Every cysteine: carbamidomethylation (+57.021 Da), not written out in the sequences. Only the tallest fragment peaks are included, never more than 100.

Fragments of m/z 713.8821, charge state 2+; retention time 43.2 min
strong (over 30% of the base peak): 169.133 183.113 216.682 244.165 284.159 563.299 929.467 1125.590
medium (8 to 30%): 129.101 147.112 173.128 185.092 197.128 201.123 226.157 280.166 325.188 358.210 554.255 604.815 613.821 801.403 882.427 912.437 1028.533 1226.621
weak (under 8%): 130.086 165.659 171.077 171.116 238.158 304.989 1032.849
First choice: VTTPVQNDTLNPK
Confidence: very strong, 99%
Mods: none | Molecular formula: C61H103N17O22 | Calculated monoisotopic mass: 1425.7464 Da | Precursor error: +2.3 ppm | Explained intensity: 84% | Backbone bonds with an ion: 8 of 12 | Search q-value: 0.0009 | Measured neutral mass: 1425.750 Da
Annotated peaks: y1+ +K (147.112), y2+ +P (244.165), y3+ +N (358.210), y7+ (801.403), y8+ +Q (929.467), y9+ +V (1028.533), y10+ +P (1125.590), y10++ (563.299), y11+ +T (1226.621), y11++ (613.821), b2+ +VT (201.123), y1-H2O+ (129.101), y1-NH3+ (130.086), y2-H2O+ (226.157), y8-NH3+ (912.437), y11-H2O++ (604.815), b2-H2O+ (183.113), b3-H2O+ (284.159), a2+ (173.128), internal PV-CO (169.133), internal PV (197.128), internal PVQ (325.188), internal PVQND (554.255)

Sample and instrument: The enzyme used for digestion was trypsin. Mass spectrometer: Q Exactive HF-X. Fragmentation method: HCD.